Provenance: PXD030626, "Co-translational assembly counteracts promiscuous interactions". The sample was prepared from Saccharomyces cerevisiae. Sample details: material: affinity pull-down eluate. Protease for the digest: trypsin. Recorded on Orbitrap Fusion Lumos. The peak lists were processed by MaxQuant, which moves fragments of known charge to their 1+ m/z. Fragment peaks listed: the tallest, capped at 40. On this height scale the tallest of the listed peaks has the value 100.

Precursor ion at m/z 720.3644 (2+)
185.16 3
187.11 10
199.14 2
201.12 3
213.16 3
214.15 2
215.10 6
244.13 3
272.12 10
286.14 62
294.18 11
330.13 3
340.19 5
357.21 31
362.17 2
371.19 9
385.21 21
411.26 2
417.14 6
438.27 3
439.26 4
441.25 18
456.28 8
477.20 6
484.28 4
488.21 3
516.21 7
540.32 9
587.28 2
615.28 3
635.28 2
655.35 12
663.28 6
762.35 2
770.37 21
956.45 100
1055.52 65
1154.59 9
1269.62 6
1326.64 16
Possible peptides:
* LGDVVWDDVFFK	0.99
PTMs: none; Molecular formula: C70H98N14O19; Calculated monoisotopic mass: 1438.7133 Da; Precursor mass error: +0.7 ppm; Intensity explained: 91%; Bonds covered: 10 of 11; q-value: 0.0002; Protein match: 1,3-beta-glucan synthase component FKS1 (FKS1, P38631); Location: 426-437; Order taken from the database: F11-K12
Annotation:
185.16 3 n/a
187.11 10 DV-28 internal
199.14 2 VV internal
201.12 3 n/a
213.16 3 n/a
214.15 2 n/a
215.10 6 DV internal
244.13 3 n/a
272.12 10 GDV internal
286.14 62 b3
294.18 11 y2
330.13 3 DDV internal
340.19 5 n/a
357.21 31 a4
362.17 2 DVF internal
371.19 9 GDVV internal
385.21 21 b4
411.26 2 n/a
417.14 6 WDD internal
438.27 3 n/a
439.26 4 n/a
441.25 18 y3
456.28 8 a5
477.20 6 DDVF internal
484.28 4 b5
488.21 3 n/a
516.21 7 VWDD internal
540.32 9 y4
587.28 2 n/a
615.28 3 n/a
635.28 2 n/a
655.35 12 y5
663.28 6 n/a
762.35 2 n/a
770.37 21 y6
956.45 100 y7
1055.52 65 y8
1154.59 9 y9
1269.62 6 y10
1326.64 16 y11